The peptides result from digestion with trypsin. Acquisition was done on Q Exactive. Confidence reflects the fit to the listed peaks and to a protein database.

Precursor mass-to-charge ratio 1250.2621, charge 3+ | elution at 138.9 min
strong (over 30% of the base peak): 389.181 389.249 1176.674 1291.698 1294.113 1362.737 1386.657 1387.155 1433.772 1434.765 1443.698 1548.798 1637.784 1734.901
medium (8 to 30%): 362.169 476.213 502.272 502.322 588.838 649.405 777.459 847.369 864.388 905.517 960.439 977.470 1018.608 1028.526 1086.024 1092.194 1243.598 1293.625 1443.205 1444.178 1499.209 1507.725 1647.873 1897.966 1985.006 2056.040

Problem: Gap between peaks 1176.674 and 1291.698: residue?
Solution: The gap is 115.024, which matches aspartate (D), residue mass 115.027.

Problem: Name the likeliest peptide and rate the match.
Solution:
#1 FVDNPYQLWTDEANASYSVDAADGTIQQFIGGKK (confidence 99%)

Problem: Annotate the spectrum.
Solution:
362.169	b3
389.181	internal-PYQ
389.249	y4
476.213	b4
588.838	y11^2+
649.405	y6
777.459	y7
847.369	b7-NH3
864.388	b7
905.517	y8
960.439	b8-NH3
977.470	b8
1018.608	y9
1028.526	y20^2+
1176.674	y11
1291.698	y12
1293.625	y25^2+
1362.737	y13
1386.657	y26^2+
1387.155	y26^2+ iso1
1433.772	y14
1434.765	y14 iso1
1443.205	y27^2+
1548.798	y15
1647.873	y16
1734.901	y17
1897.966	y18
1985.006	y19
2056.040	y20

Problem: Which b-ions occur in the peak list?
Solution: b3, b4, b7 and b8.

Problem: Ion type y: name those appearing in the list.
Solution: y4, y6, y7, y8, y9, y11, y12, y13, y14, y15, y16, y17, y18, y19, y20, y25, y26 and y27.

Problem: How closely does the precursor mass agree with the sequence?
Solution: That is an error of -1.3 ppm, since the calculated m/z is 1250.2637.